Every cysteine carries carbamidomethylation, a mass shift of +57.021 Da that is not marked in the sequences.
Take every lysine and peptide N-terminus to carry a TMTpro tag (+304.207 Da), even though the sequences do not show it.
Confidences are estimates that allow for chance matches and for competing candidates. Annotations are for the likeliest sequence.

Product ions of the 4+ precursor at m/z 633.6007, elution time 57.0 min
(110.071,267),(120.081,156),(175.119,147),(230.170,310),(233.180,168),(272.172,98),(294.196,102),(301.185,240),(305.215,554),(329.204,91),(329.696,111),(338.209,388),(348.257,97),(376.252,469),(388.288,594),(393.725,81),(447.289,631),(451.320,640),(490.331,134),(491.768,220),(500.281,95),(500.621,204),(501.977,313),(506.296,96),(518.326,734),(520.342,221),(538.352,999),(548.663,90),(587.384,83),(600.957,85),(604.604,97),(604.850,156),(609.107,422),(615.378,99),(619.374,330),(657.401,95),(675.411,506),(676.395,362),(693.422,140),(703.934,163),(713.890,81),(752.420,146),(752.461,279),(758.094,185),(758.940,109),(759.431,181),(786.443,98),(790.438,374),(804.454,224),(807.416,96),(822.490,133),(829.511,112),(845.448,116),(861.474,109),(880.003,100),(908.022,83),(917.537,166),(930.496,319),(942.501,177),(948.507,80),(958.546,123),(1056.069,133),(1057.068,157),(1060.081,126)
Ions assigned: y1 +K (451.320) | y2 +S (538.352) | y3 +H (675.411) | y3^2 (338.209) | y4 +E (804.454) | y5 +L (917.537) | y7^2 +GK (703.934) | y8^2 +P (752.461) | y8^3 (501.977) | b1 +A (376.252) | b2 +A (447.289) | b3 +A (518.326) | b4 +T (619.374) | b5 +G (676.395) | b6 +N (790.438) | b7 +A (861.474) | y2-18 (520.342) | y3-18 (657.401) | y3-18^2 (329.204) | y3-17^2 (329.696) | y4-18 (786.443) | y4-18^2 (393.725) | y10-98^2 (822.490) | y12-98^2 (908.022) | y13-98^2 (958.546) | b8-98 (930.496) | b11-98^2 (758.940) | b13-98^2 (880.003) | a1 (348.257) | a3 (490.331) | precursor-98^4 (609.107) | int PGK (587.384) | int PGKLE (829.511) | imm(H) (110.071) | cleaved tag (305.215)
Potential peptides: {"AAATGNAS[+79.9663]PGKLEHSK": "firm"}
Chemical formula: C88[13C]21H183N24[15N]6O35P
Calculated mass: 2530.3726 Da
Mass error: +0.4 ppm
Explained intensity: 68%
Protein match: Lysine-specific histone demethylase 2 (KDM1B, Q8NB78)
Location: 240-255
Precursor neutral mass: 2530.374 Da

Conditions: Sample: Homo sapiens. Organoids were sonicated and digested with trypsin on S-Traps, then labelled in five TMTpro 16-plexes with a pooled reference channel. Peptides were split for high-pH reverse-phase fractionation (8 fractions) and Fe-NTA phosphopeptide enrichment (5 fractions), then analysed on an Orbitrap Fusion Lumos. Conditions of this sample: material: cortical organoids. Digestion of the proteins employed trypsin. Fragmentation: HCD; instrument: Orbitrap Fusion Lumos.